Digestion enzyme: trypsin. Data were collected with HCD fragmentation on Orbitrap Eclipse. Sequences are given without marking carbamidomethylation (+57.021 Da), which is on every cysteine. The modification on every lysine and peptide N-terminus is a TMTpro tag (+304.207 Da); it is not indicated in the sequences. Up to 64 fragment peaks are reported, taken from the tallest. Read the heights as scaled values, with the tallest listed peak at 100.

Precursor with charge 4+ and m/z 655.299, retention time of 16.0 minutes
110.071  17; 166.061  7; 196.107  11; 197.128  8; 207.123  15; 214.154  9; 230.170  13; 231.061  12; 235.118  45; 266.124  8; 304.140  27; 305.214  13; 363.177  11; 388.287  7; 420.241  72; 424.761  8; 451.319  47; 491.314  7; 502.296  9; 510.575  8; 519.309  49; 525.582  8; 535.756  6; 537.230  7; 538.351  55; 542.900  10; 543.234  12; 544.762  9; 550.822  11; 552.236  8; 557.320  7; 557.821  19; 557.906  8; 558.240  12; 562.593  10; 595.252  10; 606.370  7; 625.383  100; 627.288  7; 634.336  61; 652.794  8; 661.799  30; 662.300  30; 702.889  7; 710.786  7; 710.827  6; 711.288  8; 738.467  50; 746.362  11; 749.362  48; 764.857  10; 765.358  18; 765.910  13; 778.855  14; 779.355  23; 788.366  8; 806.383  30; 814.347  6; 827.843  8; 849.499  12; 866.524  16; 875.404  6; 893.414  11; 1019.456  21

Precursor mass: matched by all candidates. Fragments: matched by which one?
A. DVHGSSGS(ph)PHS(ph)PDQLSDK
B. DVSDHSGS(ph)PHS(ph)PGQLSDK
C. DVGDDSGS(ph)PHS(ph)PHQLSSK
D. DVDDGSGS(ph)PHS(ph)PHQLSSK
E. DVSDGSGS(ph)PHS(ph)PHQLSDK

(D)
Matches among the b and y ions: 3 for A, 3 for B, 11 for C, 13 for D and 3 for E.

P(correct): 0.95
Peak assignments: 110.07 [H immonium], 207.12 [internal PH-CO], 231.06 [internal DD], 235.12 [internal PH], 266.12 [internal HQ], 305.21 [whole tag], 363.18 [internal PHQ], 420.24 [b1], 424.76 [y5-H2O++], 451.32 [y1], 491.31 [a2], 502.30 [y6++], 519.31 [b2], 538.35 [y2], 550.82 [y7++], 625.38 [y3], 627.29 [b10-H3PO4++], 634.34 [b3], 710.79 [b11-H3PO4++], 711.29 [b11-H3PO4++ M+1], 738.47 [y4], 749.36 [b4], 806.38 [b5], 827.84 [b13-H3PO4++], 849.50 [y5-NH3], 866.52 [y5], 875.40 [b6-H2O], 893.41 [b6], 1019.46 [b8-H3PO4]